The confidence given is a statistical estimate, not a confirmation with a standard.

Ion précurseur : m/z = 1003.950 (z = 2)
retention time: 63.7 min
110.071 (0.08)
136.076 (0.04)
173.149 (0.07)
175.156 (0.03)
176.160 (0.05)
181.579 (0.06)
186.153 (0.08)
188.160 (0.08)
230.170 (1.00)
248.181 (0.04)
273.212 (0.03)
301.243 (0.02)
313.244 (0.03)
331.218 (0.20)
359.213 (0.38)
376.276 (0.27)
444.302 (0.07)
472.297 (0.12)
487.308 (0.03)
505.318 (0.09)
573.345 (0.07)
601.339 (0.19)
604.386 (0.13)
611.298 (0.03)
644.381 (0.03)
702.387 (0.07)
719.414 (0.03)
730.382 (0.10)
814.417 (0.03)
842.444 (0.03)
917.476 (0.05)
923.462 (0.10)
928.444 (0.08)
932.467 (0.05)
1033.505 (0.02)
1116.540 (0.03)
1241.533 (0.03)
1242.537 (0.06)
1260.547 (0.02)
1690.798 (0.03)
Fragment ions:
376.28	y1 +K[TMT6plex]
505.32	y2 +E
604.39	y3 +V
719.41	y4 +D
359.21	b1 +[TMT6plex]-E
472.30	b2 +L
601.34	b3 +E
730.38	b4 +E
487.31	y2-H2O
702.39	y4-NH3
917.48	y6-H3PO4
928.44	b6-CH4SO
331.22	a1
444.30	a2
573.35	a3
230.17	tag ion
Putative peptide: [TMT6plex]-ELEEM[Oxidation]DES[Phospho]DVEK[TMT6plex]
Probability: 99%
Not ruled out: n/a
Modified residues: a TMT 6/10/11-plex tag on the N-terminus, oxidation on M5, phosphorylation on S8 and a TMT 6/10/11-plex tag on K12
Elemental formula: C74[13C]8H134N15[15N]2O36PS
Calculated mass: 2005.8845 Da
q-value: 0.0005
Organism: Plasmodium falciparum

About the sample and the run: The sample is from Plasmodium falciparum 3D7. Enzyme used for proteolysis: trypsin. These are HCD spectra acquired on Orbitrap Eclipse.